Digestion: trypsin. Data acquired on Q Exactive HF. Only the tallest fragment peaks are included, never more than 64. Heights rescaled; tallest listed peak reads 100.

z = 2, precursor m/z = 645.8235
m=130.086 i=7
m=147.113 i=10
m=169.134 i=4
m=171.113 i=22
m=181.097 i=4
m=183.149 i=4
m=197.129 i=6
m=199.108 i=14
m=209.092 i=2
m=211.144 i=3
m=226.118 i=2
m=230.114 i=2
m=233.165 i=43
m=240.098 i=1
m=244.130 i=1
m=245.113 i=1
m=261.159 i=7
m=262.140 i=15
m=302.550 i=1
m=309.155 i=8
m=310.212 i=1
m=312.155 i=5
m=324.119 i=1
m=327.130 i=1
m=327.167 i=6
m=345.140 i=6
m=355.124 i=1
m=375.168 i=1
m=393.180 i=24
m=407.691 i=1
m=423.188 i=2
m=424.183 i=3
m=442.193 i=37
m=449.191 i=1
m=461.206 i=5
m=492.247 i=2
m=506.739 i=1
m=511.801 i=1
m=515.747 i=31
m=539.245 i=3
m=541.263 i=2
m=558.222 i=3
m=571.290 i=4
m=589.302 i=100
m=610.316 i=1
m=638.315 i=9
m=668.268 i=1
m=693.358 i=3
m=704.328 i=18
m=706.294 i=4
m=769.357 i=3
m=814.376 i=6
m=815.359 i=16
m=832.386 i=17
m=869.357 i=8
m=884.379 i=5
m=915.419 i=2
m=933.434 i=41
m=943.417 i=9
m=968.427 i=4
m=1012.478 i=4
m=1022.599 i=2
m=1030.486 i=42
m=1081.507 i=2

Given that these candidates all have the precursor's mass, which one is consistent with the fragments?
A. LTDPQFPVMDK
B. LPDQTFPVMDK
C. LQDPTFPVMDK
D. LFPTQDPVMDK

Final answer: D, LFPTQDPVMDK. Matched b and y ions per candidate: 5 for A, 6 for B, 5 for C and 11 for D.

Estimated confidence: secure, 99%
What each peak is:
130.086  y1-NH3+
147.113  y1+
169.134  internal-PV-CO
171.113  internal-PT-CO
181.097  internal-PT-H2O
197.129  internal-PV
199.108  internal-PT
230.114  internal-TQ
233.165  a2+
244.130  y2-H2O+
245.113  y2-NH3+
261.159  b2+
262.140  y2+
309.155  internal-PTQ-H2O
312.155  internal-DPV
327.130  internal-TQD-H2O
327.167  internal-PTQ
345.140  internal-TQD
375.168  y3-H2O+
393.180  y3+
407.691  y7-H2O++
442.193  internal-PTQD
492.247  y4+
506.739  y9-H2O++
515.747  y9++
539.245  internal-PTQDP
571.290  y5-H2O+
589.302  y5+
638.315  internal-PTQDPV
704.328  y6+
814.376  y7-H2O+
815.359  y7-NH3+
832.386  y7+
915.419  y8-H2O+
933.434  y8+
1012.478  b9-NH3+
1030.486  y9+